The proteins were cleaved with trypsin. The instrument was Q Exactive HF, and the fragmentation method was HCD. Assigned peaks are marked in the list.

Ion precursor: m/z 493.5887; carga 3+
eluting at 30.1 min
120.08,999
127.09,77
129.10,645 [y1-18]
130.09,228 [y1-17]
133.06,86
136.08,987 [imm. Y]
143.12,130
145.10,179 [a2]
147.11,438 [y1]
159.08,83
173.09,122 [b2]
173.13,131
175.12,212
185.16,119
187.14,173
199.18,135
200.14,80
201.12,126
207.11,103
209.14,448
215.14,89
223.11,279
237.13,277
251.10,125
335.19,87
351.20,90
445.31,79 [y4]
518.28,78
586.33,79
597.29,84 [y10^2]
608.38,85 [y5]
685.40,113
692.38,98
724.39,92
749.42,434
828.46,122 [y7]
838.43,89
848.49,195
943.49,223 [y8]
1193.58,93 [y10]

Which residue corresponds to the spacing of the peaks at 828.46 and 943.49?
Gap of 115.03 observed, consistent with residue mass 115.03 for aspartate (D).

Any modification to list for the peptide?
No modification to report.

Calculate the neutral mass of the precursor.
1477.744 Da. Working: subtract the proton mass 1.00728 from the m/z, then multiply by 3.

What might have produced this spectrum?
ATISYDGYYGIKK
How sure: 0.99

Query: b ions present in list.
b2.